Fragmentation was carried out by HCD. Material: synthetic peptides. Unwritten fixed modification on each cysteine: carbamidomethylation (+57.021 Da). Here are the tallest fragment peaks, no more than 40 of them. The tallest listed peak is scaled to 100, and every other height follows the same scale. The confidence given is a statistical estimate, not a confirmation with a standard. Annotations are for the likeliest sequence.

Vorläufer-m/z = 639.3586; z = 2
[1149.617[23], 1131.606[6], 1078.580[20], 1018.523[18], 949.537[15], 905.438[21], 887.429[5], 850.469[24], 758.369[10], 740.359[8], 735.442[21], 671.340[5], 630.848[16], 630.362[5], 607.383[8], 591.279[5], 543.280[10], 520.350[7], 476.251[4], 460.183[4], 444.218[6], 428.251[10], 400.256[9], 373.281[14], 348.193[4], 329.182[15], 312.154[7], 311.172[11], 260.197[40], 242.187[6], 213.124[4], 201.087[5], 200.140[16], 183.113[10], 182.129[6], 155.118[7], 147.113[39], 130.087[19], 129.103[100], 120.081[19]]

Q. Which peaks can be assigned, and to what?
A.
m/z 120.08: imm. F
m/z 129.10: y1-H2O
m/z 130.09: y1-NH3
m/z 147.11: y1
m/z 182.13: b2-H2O
m/z 183.11: b2-NH3
m/z 200.14: b2
m/z 201.09: AE internal
m/z 242.19: y2-H2O
m/z 260.20: y2
m/z 311.17: b3-H2O
m/z 312.15: b3-NH3
m/z 329.18: b3
m/z 348.19: SFL internal
m/z 373.28: y3
m/z 400.26: a4
m/z 428.25: b4
m/z 444.22: b9-H2O 2+
m/z 520.35: y4
m/z 543.28: b5
m/z 607.38: y5
m/z 630.85: precursor-NH3 2+
m/z 671.34: b7
m/z 735.44: y7
m/z 740.36: b8-H2O
m/z 758.37: b8
m/z 850.47: y8
m/z 887.43: b9-H2O
m/z 905.44: b9
m/z 949.54: y9
m/z 1018.52: b10
m/z 1078.58: y10
m/z 1131.61: b11
m/z 1149.62: y11

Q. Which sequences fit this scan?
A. KAEVDGASFLLK - 99%

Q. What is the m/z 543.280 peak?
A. The ion observed at m/z 543.280 is b5. It represents the first 5 residues (KAEVD), charge 1+.

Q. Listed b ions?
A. b2, b3, b4, b5, b7, b8, b9, b10 and b11.

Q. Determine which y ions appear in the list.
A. y1, y2, y3, y4, y5, y7, y8, y9, y10 and y11.

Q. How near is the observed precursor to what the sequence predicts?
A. Referenced to the computed m/z of 639.3586, the error is 0.0 ppm.